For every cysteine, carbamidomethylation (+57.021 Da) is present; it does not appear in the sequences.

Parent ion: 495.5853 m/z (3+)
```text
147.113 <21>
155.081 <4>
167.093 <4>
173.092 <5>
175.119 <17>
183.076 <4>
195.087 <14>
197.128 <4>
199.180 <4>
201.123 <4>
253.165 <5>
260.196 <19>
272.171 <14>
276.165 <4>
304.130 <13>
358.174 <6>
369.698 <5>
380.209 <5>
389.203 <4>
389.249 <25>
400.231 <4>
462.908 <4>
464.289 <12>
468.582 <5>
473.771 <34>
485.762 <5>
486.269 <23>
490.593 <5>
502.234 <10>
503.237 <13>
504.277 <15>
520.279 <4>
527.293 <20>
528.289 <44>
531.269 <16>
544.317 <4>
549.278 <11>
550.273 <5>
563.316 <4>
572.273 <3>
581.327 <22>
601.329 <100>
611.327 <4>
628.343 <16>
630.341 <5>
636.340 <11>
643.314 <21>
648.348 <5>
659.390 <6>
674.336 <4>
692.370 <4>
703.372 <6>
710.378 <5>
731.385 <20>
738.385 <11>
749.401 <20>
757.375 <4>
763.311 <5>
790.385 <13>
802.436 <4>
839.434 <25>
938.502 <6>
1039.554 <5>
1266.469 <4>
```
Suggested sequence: LREQM[+15.9949]TEGTYLK (90%)
PTMs: oxidation on M5
Molecular formula: C63H105N17O22S
Theoretical neutral mass: 1483.7341 Da
Mass error: -0.0 ppm
Bonds covered: 6 of 11
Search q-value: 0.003
Species: Bdellovibrio bacteriovorus
Stretches of unproven order: L1-Q4, G8-Y10
Ions assigned: 147.11: y1 +K, 260.20: y2 +L, 581.33: y5 +GTY, 710.38: y6 +E, 527.29: b4, 674.34: b5 +M[+15.9949], 563.32: y5-H2O, 692.37: y6-H2O, 253.17: b2-NH3, 757.38: b6-H2O

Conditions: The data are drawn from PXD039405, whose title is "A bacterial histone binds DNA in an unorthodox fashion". Conditions of this sample: organism: Bdellovibrio bacteriovorus; material: cells; extract: whole cell extract; method: Q Exactive, HCD, 120 min gradient. The proteins underwent trypsin digestion. How were the ions fragmented? By HCD.